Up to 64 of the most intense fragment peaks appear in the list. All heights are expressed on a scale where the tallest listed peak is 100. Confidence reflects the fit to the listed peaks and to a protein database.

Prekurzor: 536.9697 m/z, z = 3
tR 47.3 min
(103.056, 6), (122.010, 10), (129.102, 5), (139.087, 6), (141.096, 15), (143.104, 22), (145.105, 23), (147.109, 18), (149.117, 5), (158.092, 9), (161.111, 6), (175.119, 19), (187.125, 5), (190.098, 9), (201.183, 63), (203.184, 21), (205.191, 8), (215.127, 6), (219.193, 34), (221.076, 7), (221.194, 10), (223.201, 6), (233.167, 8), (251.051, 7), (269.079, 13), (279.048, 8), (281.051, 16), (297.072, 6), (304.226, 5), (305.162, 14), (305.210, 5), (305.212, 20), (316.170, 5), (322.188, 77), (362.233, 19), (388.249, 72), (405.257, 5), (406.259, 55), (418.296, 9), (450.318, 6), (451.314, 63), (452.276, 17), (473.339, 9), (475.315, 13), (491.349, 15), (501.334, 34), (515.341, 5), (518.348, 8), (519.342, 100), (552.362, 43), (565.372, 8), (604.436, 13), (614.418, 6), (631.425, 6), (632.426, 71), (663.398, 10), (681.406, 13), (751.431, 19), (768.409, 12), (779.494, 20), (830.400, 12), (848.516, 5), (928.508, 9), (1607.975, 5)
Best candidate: [+304.2054]-TIIFC[+45.9877]ETK[+304.2054]
Confidence: confident, 99%
Runners-up: none found
Mods: an iTRAQ 8-plex tag on the N-terminus, methylthio (MMTS) blocking on C5 and an iTRAQ 8-plex tag on K8
Formula: C58[13C]14H121N15[15N]2O19S2
Mass error: -0.2 ppm
Order not fixed by the main ion series: none
Annotation:
305.212 intact tag
406.259 b1
451.314 y1
491.349 a2
501.334 b2-H2O
519.342 b2
552.362 y2
604.436 a3
614.418 b3-H2O
632.426 b3
663.398 y3-H2O
681.406 y3
779.494 b4
830.400 y4

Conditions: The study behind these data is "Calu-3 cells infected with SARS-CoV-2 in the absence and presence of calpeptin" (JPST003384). The sample comes from Homo sapiens. Recorded for this sample: strain: Calu-3; material: cells. Digestion: trypsin. Instrument = TripleTOF 5600.